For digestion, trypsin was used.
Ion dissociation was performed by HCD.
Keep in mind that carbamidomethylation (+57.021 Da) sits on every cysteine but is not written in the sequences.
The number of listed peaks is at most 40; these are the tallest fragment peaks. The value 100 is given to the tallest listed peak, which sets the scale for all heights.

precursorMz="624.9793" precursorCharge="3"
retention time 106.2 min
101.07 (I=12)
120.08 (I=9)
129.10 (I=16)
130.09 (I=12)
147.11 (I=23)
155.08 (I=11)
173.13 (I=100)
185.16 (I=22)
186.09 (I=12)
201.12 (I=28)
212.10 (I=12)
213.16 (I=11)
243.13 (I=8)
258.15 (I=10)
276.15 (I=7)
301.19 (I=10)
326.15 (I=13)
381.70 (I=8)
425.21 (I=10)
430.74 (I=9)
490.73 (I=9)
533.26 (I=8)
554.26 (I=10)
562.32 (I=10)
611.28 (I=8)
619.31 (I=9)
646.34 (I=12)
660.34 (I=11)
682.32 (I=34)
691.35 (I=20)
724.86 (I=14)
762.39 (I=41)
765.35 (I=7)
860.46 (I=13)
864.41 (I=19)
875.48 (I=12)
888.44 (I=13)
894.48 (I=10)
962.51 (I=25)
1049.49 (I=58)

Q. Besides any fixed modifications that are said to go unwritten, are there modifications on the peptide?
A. No, nothing to report.

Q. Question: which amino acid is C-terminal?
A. Lysine, written K.

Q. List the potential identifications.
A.
* PGGNVEGATQSLAEQMRK (near certain)

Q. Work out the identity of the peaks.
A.
| m/z | ion |
|---|---|
| 173.13 | SL-CO internal |
| 762.39 | y6 |
| 682.32 | b8 |
| 201.12 | SL internal |
| 962.51 | y8 |
| 147.11 | y1 |
| 691.35 | y5 |
| 129.10 | y1-H2O |
| 724.86 | y13^2 |
| 326.15 | b4 |
| 888.44 | y17^2 |
| 875.48 | y7 |
| 101.07 | imm. Q |
| 212.10 | b3 |
| 130.09 | y1-NH3 |
| 660.34 | y12^2 |
| 155.08 | b2 |
| 425.21 | b5 |
| 562.32 | y4 |
| 554.26 | b6 |
| 619.31 | parent-NH3^3 |
| 611.28 | b7 |
| 381.70 | y6^2 |
| 765.35 | b9-H2O |

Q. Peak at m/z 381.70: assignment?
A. m/z 381.70, ion y6^2, the last 6 residues (AEQMRK), charge 2+.

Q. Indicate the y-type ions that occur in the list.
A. y1, y4, y5, y6, y7, y8, y12, y13 and y17.

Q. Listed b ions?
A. b2, b3, b4, b5, b6, b7 and b8.

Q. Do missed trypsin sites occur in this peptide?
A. Yes; the enzyme missed 1, after R17.